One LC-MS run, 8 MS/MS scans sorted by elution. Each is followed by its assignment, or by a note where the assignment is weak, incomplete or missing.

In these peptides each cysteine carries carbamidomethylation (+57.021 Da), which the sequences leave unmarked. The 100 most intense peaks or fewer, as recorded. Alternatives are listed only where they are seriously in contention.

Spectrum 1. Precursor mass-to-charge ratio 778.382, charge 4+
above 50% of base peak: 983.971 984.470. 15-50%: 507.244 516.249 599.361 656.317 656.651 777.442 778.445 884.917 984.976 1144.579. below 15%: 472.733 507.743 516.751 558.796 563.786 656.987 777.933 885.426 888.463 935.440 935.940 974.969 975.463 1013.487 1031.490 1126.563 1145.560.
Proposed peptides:
#1 ALSHPHSVDSLPTSANQEDHVSMAPAAGKR: low, 60%
#2 anything else: low, 40%
Identified fragments:
472.733: b9^2+
507.244: b10-H2O^2+
507.743: b10-H2O^2+ M+1
516.249: b10^2+
516.751: b10^2+ M+1
563.786: b11-H2O^2+
599.361: y6
656.317: y19^3+
656.651: y19^3+ M+1
656.987: y19^3+ M+2
884.917: y17^2+
885.426: y17^2+ M+1
888.463: y9
935.440: y18^2+
935.940: y18^2+ M+1
974.969: y19-H2O^2+
975.463: y19-NH3^2+
983.971: y19^2+
984.470: y19^2+ M+1
984.976: y19^2+ M+2
1013.487: b10-H2O
1031.490: b10
1126.563: b11-H2O
1144.579: b11

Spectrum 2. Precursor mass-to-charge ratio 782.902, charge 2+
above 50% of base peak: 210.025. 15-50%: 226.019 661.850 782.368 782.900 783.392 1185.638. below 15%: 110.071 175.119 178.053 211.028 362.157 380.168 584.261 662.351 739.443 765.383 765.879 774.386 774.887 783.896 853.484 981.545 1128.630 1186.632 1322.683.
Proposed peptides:
#1 NQHGFQNPTGPVIR: high, 99%
PTMs: none; Bond coverage: 7 of 13; Protein match: Translation initiation factor IF-2 (infB, Q88DV7)
Identified fragments:
110.071: imm(H)
175.119: y1
362.157: b3-H2O
380.168: b3
584.261: b5
661.850: y12^2+
662.351: y12^2+ M+1
739.443: y7
774.386: precursor-NH3^2+
774.887: precursor-NH3^2+ M+1
782.900: precursor^2+
853.484: y8
981.545: y9
1128.630: y10
1185.638: y11
1186.632: y11 M+1
1322.683: y12

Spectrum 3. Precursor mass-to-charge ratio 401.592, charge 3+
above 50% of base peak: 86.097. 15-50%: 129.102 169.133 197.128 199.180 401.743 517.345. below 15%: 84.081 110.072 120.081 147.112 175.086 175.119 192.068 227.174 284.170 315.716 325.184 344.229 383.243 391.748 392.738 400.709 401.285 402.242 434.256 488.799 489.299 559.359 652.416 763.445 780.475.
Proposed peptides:
#1 LIPVQGVIVHK: fairly high, 95%
PTMs: none; Bond coverage: 6 of 10; Protein match: Esterified fatty acid cis/trans isomerase (cti, Q88KB4)
Identified fragments:
84.081: imm(K-NH3)
86.097: imm(L/I)
110.072: imm(H)
129.102: y1-H2O
147.112: y1
169.133: internal-PV-CO
197.128: internal-PV
199.180: a2
227.174: b2
284.170: y2
325.184: internal-PVQ
383.243: y3
488.799: y9^2+
489.299: y9^2+ M+1
652.416: y6
763.445: y7-NH3
780.475: y7

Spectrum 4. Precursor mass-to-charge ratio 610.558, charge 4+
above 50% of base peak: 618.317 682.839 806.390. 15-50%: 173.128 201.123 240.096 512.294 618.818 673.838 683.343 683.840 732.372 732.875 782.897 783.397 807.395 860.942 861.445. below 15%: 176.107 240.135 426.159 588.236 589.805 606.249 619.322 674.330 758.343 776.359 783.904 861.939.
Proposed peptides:
#1 QQADYIGVTVEGPFKPHAYRY: fairly high, 90%
PTMs: none; Bond coverage: 9 of 20; Protein match: Adenosylhomocysteinase (ahcY, A5WA09)
Identified fragments:
173.128: internal-VT-CO
201.123: internal-VT
240.096: b2-NH3
426.159: b4-NH3
588.236: b5-H2O
589.805: y9^2+
606.249: b5
618.317: y10^2+
618.818: y10^2+ M+1
619.322: y10^2+ M+2
673.838: y11-H2O^2+
674.330: y11-NH3^2+
682.839: y11^2+
683.343: y11^2+ M+1
683.840: y11^2+ M+2
732.372: y12^2+
732.875: y12^2+ M+1
758.343: b7-H2O
776.359: b7
782.897: y13^2+
783.397: y13^2+ M+1
783.904: y13^2+ M+2
806.390: y6
807.395: y6 M+1
860.942: y15^2+
861.445: y15^2+ M+1

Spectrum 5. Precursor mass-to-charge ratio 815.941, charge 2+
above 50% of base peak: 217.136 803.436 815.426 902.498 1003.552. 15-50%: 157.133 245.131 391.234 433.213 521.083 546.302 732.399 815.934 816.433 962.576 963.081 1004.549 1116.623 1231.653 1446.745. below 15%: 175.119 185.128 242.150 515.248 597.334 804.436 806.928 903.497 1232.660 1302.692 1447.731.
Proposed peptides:
#1 AIGSADLTVASVLSGNR: high, 99%
PTMs: none; Bond coverage: 12 of 16; Protein match: Aconitate hydratase (acnA-I, Q88L24)
Identified fragments:
157.133: a2
175.119: y1
185.128: b2
242.150: b3
433.213: y4
515.248: b6
546.302: y5
732.399: y7
803.436: y8
804.436: y8 M+1
806.928: precursor-H2O^2+
815.934: precursor^2+
902.498: y9
903.497: y9 M+1
1003.552: y10
1004.549: y10 M+1
1116.623: y11
1231.653: y12
1232.660: y12 M+1
1302.692: y13
1446.745: y15

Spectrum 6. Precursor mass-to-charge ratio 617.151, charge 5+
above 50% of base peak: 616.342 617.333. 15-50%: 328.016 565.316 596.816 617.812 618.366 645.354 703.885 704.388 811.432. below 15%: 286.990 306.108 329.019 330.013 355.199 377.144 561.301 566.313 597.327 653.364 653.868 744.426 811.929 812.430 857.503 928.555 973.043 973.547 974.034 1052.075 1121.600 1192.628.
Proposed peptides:
#1 AILSVAVEPVASPLISQTLAGEELKPSPHK: fairly high, 90%
PTMs: none; Bond coverage: 8 of 29; Protein match: Cysteine synthase (cysK, Q88E95)
Identified fragments:
355.199: internal-PVAS
561.301: y10^2+
565.316: y5
596.816: y11^2+
653.364: y12^2+
653.868: y12^2+ M+1
703.885: y13^2+
704.388: y13^2+ M+1
811.432: y15^2+
811.929: y15^2+ M+1
812.430: y15^2+ M+2
973.043: y18^2+
973.547: y18^2+ M+1
1052.075: y20^2+
1121.600: y10
1192.628: y11

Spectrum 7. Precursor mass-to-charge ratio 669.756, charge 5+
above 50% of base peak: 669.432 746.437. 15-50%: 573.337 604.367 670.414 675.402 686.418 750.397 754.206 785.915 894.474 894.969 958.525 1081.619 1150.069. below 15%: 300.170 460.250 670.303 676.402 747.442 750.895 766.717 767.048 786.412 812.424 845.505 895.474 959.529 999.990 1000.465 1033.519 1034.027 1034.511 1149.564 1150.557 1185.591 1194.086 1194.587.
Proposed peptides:
#1 LWLEEGGAKPAFVSGHSLGEYSALVAAGSISLK: low, 45%
#2 LWLEEGGAKPAFVSGHSLGEYSALVAAGSLSLK: very low, 15%
#3 anything else: low, 40%
These differ only by I and L, which have the same mass.
Identified fragments (top candidate):
300.170: b2
604.367: y6
675.402: y7
676.402: y7 M+1
746.437: y8
747.442: y8 M+1
845.505: y9
1033.519: b20^2+
1034.027: b20^2+ M+1
1149.564: b22-H2O^2+
1150.069: b22-H2O^2+ M+1
1194.086: b23^2+
1194.587: b23^2+ M+1

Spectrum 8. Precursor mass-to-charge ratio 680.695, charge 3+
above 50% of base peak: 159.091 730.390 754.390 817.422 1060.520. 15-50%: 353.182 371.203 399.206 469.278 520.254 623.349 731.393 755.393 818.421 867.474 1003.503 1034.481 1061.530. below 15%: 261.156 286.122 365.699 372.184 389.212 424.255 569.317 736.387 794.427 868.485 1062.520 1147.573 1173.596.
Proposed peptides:
#1 QALGVPGMLLGWSPLMQNK: high, 99%
PTMs: none; Bond coverage: 11 of 18; Protein match: SnoaL-like domain-containing protein (PP_0971, Q88P82)
Identified fragments:
159.091: imm(W)
261.156: y2
286.122: internal-PGM
353.182: b4-NH3
365.699: y6^2+
371.203: y3-H2O
372.184: y3-NH3
389.212: y3
399.206: internal-PGML
469.278: b5
520.254: y4
623.349: b7
730.390: y6
731.393: y6 M+1
736.387: b8-H2O
754.390: b8
755.393: b8 M+1
817.422: y7
818.421: y7 M+1
867.474: b9
868.485: b9 M+1
1003.503: y8
1060.520: y9
1061.530: y9 M+1
1173.596: y10

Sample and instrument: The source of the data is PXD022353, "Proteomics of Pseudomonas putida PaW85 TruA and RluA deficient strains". Taxon: Pseudomonas putida KT2440. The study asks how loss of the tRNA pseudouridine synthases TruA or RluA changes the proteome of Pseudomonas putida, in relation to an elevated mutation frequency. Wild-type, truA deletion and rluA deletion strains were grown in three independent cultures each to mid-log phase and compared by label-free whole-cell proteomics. Cells grown in M9 glucose + casamino acids to mid-log (OD580 ~1.0); whole-cell proteome trypsin digested; label-free LC-MS/MS on Agilent 1200 nanoLC with LTQ Orbitrap XL; MaxQuant/Perseus quantification. The sample: strain: PaW85 (KT2440 isogenic); material: whole cells; genotype: wild type; medium: M9 glucose + casamino acids; time: mid-log phase. Digestion enzyme: trypsin. Acquisition was done on LTQ Orbitrap XL.